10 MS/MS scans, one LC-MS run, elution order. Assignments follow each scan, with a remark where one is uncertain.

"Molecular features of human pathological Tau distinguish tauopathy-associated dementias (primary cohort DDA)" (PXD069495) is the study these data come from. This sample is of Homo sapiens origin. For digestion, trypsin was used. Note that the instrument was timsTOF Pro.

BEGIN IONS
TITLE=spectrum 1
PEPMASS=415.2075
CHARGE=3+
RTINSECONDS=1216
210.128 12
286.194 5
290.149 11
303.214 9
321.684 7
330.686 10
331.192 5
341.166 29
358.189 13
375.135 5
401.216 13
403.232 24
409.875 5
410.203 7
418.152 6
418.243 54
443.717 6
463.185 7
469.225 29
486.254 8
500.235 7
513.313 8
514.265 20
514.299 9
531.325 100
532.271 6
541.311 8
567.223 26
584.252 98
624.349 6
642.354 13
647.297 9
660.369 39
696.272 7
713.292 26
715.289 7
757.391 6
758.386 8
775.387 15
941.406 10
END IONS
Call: QVMQD[-18.0106]ELDRK [tentative, 55%]; alternatively QVMQDE[-18.0106]LDRK [speculative, 20%]
These differ only in where the modification sits.
Fragment ions under the best match: 210.128 (b2-H2O+) | 303.214 (y2+) | 321.684 (y5-H2O++) | 330.686 (y5++) | 341.166 (b3-H2O+) | 401.216 (y3-NH3+) | 418.243 (y3+) | 469.225 (b4-H2O+) | 500.235 (y8-NH3++) | 513.313 (y4-H2O+) | 514.265 (int. ELDR) | 514.299 (y4-NH3+) | 531.325 (y4+) | 567.223 (b5-NH3+) | 584.252 (b5+) | 642.354 (y5-H2O+) | 660.369 (y5+) | 696.272 (b6-NH3+) | 713.292 (b6+) | 757.391 (y6+) | 941.406 (b8+)

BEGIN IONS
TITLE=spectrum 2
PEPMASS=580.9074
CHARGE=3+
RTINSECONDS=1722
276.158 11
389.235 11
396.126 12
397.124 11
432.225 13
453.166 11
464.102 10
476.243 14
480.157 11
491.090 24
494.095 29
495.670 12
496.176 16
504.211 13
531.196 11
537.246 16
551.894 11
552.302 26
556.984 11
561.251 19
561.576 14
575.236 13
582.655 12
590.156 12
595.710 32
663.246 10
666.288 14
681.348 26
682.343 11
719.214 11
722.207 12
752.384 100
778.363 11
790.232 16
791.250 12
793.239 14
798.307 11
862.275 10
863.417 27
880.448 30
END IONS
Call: GHENVEAAQAEYIEK, carrying an iron(III) ion in place of three protons (+52.911 Da) at an undetermined site [good, 90%]
Source protein: Propionyl-CoA carboxylase beta chain, mitochondrial (PCCB, P05166)
Fragment ions: 276.158 (y2+) | 389.235 (y3+) | 476.243 (y8++) | 491.090 (b4+) | 552.302 (y4+) | 575.236 (precursor-NH3+++) | 590.156 (b5+) | 681.348 (y5+) | 752.384 (y6+) | 790.232 (b7+) | 863.417 (y7-NH3+) | 880.448 (y7+)

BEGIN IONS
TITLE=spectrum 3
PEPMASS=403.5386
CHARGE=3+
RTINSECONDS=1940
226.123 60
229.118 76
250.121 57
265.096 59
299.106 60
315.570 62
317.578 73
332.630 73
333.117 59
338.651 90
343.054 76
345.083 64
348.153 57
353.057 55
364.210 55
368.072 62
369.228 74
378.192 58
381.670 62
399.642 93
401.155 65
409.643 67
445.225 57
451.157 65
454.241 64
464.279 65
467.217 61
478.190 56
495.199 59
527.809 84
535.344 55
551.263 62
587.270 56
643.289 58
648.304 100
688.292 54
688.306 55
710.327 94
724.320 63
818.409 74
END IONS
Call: no confident match

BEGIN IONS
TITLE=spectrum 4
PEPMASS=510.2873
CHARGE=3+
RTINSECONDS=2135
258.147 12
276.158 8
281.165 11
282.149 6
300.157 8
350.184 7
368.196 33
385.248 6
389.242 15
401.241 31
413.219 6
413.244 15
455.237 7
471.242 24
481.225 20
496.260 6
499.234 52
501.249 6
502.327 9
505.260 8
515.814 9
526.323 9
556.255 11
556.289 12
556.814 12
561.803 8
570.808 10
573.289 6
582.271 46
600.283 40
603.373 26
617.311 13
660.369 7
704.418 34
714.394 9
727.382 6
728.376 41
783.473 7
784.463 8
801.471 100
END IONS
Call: QVAS[-18.0106]MTKPTTIIEK [fair, 75%]
Fragment ions: 258.147 (y2-H2O+) | 276.158 (y2+) | 281.165 (b3-H2O+) | 282.149 (b3-NH3+) | 300.157 (int. PTT) | 350.184 (b4-H2O+) | 368.196 (b4+) | 389.242 (y3+) | 401.241 (y7++) | 413.219 (b8++) | 413.244 (int. PTTI) | 455.237 (b9-NH3++) | 471.242 (a5+) | 481.225 (b5-H2O+) | 499.234 (b5+) | 502.327 (y4+) | 505.260 (b10-H2O++) | 515.814 (y9++) | 526.323 (int. PTTII) | 561.803 (b11-H2O++) | 570.808 (b11++) | 582.271 (b6-H2O+) | 600.283 (b6+) | 603.373 (y5+) | 704.418 (y6+) | 728.376 (b7+) | 783.473 (y7-H2O+) | 801.471 (y7+)

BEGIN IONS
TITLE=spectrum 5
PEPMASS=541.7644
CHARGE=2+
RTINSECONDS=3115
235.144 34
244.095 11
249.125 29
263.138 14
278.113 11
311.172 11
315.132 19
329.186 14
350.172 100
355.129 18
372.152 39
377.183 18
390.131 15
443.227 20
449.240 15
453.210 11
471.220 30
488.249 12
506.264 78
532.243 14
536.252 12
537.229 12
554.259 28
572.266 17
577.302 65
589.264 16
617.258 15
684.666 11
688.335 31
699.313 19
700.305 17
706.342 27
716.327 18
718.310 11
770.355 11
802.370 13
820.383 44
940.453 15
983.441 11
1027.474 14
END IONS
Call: VYNEAGVTFT[-18.0106] [tentative, 50%]; alternatively VYNEAGVT[-18.0106]FT [speculative, 35%]
These differ only in where the modification sits.
Source protein: Glutamate dehydrogenase 1, mitochondrial (GLUD1, P00367)
Fragment ions under the best match: 235.144 (a2+) | 244.095 (int. NE) | 249.125 (y2+) | 263.138 (b2+) | 278.113 (int. YN) | 315.132 (int. NEA) | 350.172 (y3+) | 372.152 (int. NEAG) | 377.183 (b3+) | 449.240 (y4+) | 488.249 (y5-H2O+) | 506.264 (y5+) | 577.302 (y6+) | 617.258 (b6-NH3+) | 688.335 (y7-H2O+) | 706.342 (y7+) | 716.327 (b7-NH3+) | 802.370 (y8-H2O+) | 820.383 (y8+) | 983.441 (y9+)

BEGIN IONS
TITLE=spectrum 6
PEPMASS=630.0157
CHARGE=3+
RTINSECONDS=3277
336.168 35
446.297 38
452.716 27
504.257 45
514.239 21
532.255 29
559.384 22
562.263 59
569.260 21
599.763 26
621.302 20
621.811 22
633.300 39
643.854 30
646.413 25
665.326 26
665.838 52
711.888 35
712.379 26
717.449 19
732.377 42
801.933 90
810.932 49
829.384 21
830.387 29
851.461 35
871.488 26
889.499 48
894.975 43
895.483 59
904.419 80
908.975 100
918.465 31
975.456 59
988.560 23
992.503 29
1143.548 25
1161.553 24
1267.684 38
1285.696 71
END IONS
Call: VSVPT[-18.0106]HPEAVGDASLTVVK [fair, 70%]; alternatively VS[-18.0106]VPTHPEAVGDASLTVVK [speculative, 10%]
These differ only in where the modification sits.
Fragment ions under the best match: 446.297 (y4+) | 559.384 (y5+) | 569.260 (int. PEAVGD) | 621.811 (b13++) | 646.413 (y6+) | 665.326 (b14++) | 711.888 (y14++) | 717.449 (y7+) | 801.933 (y16++) | 851.461 (y17++) | 871.488 (y9-H2O+) | 889.499 (y9+) | 894.975 (y18++) | 895.483 (y18++ isotope) | 988.560 (y10+) | 1267.684 (y13-H2O+) | 1285.696 (y13+)

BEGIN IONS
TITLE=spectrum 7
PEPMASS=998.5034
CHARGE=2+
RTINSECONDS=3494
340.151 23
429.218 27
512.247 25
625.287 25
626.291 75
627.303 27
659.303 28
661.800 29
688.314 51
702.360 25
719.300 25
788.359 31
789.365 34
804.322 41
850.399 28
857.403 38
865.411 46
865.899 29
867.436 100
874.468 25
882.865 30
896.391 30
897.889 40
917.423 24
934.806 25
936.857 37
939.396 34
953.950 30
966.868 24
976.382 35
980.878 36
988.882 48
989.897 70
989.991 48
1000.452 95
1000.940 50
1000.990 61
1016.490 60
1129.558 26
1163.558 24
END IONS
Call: SDKDLETQVIQLNEQVH [good, 90%]
Bonds covered: 7 of 16
Source protein: Microtubule-associated protein RP/EB family member 2 (MAPRE2, Q15555)
Termini: one end was not made by the enzyme
Order not shown by the fragments: S1-E6, Q11-L12, E14-H17
Fragment ions: 512.247 (y4+) | 626.291 (y5+) | 688.314 (b6+) | 789.365 (b7+) | 850.399 (y7-NH3+) | 867.436 (y7+) | 917.423 (b8+) | 989.991 (precursor-NH3++) | 1016.490 (b9+)

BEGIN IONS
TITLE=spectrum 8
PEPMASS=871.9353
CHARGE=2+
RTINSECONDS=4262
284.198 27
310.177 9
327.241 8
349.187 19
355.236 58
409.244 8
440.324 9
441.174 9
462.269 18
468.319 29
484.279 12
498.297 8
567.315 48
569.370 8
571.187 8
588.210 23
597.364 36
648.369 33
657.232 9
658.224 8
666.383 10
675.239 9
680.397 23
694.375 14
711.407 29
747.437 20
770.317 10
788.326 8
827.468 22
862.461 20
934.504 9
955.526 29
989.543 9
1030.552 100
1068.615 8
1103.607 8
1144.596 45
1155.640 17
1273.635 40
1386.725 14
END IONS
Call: [+27.9949]-EAGGNMSIQFLGTVYK [fair, 80%]
Fragment ions: 310.177 (y2+) | 409.244 (y3+) | 567.315 (y5+) | 571.187 (b6-NH3+) | 588.210 (b6+) | 657.232 (b7-H2O+) | 675.239 (b7+) | 680.397 (y6+) | 770.317 (b8-H2O+) | 788.326 (b8+) | 827.468 (y7+) | 955.526 (y8+) | 1068.615 (y9+) | 1155.640 (y10+)

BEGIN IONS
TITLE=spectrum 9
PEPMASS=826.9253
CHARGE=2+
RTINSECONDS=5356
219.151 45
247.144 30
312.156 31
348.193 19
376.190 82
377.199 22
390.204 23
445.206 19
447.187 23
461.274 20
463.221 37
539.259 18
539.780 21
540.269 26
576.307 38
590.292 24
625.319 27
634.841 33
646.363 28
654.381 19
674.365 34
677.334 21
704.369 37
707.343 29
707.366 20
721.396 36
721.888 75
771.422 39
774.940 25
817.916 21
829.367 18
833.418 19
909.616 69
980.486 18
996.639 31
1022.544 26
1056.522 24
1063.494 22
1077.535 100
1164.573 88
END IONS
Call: VFEISPFEPW[+31.9898]ITR [good, 85%]
Bonds covered: 7 of 12
Source protein: NADH dehydrogenase [ubiquinone] 1 alpha subcomplex subunit 9, mitochondrial (NDUFA9, Q16795)
Order not shown by the fragments: V1-F2, P9-R13
Fragment ions: 219.151 (a2+) | 247.144 (b2+) | 348.193 (a3+) | 376.190 (b3+) | 390.204 (int. FEI) | 576.307 (b5+) | 590.292 (y4-NH3+) | 704.369 (y5+) | 817.916 (precursor-H2O++) | 833.418 (y6+) | 980.486 (y7+) | 1077.535 (y8+) | 1164.573 (y9+)

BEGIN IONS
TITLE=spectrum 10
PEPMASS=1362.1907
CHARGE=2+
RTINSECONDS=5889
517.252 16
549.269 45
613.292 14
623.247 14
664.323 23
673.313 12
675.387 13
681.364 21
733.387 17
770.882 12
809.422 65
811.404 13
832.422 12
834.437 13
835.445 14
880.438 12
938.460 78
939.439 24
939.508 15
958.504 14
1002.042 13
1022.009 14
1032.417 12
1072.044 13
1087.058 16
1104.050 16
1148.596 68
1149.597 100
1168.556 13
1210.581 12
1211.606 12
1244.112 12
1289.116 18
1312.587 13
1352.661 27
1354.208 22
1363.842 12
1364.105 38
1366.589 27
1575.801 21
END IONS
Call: YLLQYQEPIPC[+71.0371]EQ[+0.9840]LVTALC[+71.0371]DIK [tentative, 60%]; alternatively YLLQYQEPIPC[+71.0371]EQLVTALC[+71.0371]DIK via the M+1 peak [speculative, 25%]
The extra dalton could be deamidation or an isotope peak.
Source protein: Proteasome subunit alpha type-4 (PSMA4, P25789)
Fragment ions under the best match: 549.269 (y4+) | 681.364 (b5+) | 733.387 (y6+) | 809.422 (b6+) | 834.437 (y7+) | 938.460 (b7+) | 1022.009 (y17++) | 1148.596 (b9+)